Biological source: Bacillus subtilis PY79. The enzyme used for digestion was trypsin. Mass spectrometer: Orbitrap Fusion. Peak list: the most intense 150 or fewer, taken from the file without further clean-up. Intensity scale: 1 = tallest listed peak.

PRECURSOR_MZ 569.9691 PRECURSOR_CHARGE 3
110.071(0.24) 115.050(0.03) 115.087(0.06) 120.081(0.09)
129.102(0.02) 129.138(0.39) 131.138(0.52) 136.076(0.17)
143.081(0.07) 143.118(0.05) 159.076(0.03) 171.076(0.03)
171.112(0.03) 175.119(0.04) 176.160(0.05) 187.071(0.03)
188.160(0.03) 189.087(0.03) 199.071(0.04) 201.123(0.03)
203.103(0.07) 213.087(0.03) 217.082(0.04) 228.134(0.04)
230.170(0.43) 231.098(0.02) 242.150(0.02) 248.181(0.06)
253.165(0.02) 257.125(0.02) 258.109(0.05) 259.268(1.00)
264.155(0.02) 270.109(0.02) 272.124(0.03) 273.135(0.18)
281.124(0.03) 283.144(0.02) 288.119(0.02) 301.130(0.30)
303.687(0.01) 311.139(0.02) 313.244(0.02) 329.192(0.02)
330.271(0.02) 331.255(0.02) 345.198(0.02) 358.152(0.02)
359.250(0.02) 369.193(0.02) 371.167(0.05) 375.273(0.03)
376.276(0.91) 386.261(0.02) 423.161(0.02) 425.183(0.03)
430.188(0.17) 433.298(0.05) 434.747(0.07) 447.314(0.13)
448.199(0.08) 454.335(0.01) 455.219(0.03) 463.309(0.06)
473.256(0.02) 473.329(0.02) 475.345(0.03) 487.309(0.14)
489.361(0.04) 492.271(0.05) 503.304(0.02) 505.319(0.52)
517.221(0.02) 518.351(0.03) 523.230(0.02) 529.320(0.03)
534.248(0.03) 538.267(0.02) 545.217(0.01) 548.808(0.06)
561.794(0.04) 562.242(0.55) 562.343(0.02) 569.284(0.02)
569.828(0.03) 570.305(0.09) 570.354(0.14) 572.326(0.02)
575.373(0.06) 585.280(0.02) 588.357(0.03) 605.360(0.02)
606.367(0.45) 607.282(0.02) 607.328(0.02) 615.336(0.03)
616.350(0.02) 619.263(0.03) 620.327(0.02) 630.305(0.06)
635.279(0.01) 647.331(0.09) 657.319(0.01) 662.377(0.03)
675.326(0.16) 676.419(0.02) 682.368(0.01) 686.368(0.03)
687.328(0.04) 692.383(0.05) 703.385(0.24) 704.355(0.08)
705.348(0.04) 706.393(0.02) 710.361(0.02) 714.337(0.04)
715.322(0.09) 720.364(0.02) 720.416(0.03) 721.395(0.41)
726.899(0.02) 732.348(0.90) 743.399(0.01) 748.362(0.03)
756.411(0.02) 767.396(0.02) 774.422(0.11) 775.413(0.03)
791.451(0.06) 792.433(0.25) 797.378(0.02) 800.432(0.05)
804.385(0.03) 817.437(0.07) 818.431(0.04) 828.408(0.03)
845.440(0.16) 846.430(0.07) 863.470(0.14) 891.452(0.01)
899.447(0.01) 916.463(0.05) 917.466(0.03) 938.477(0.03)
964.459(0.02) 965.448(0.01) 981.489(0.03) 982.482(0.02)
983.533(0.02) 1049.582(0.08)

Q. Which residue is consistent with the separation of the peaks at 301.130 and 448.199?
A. Spacing 147.069 -> phenylalanine (F), residue mass 147.068.

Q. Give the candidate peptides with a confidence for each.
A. HYFNIGIAADTEK(+229.16)
Probability: 0.99

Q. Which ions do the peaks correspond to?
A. 376.276 = y1, 732.348 = b6, 562.242 = b4, 505.319 = y2, 131.138 = reporter, 606.367 = y3, 230.170 = tag ion, 721.395 = y4, 129.138 = reporter, 301.130 = b2, 792.433 = y5, 110.071 = H immonium, 703.385 = y4-18, 273.135 = a2, 136.076 = Y immonium, 430.188 = b3-18, 845.440 = b7, 675.326 = b5, 863.470 = y6, 487.309 = y2-18, 774.422 = y5-18, 715.322 = b6-17, 120.081 = F immonium, 647.331 = a5, 448.199 = b3, 704.355 = a6, 817.437 = a7, 143.081 = int AA, 203.103 = int TE-28, 115.087 = int AA-28, 916.463 = b8, 258.109 = int AAD, 143.118 = int IG-28, 217.082 = int DT, 228.134 = int NI, 714.337 = b6-18, 199.071 = int DT-18, 828.408 = b7-17, 171.112 = int IG, 588.357 = y3-18, 917.466 = b8 13C, 534.248 = a4, 189.087 = int DT-28, 425.183 = int YFN, 187.071 = int AD, 159.076 = int AD-28, 213.087 = int TE-18, 775.413 = y5-17, 242.150 = int GIA, 283.144 = int YF-28, 253.165 = y2(2+), 231.098 = int TE, 311.139 = int YF, 270.109 = int ADT-18, 538.267 = int YFNI, 359.250 = y1-17, 288.119 = int ADT, 899.447 = b8-17, 657.319 = b5-18, 303.687 = y3(2+), 545.217 = b4-17

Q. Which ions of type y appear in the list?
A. y1, y2, y3, y4, y5 and y6.

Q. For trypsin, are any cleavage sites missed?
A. There are none.

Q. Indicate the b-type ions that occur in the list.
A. b2, b3, b4, b5, b6, b7 and b8.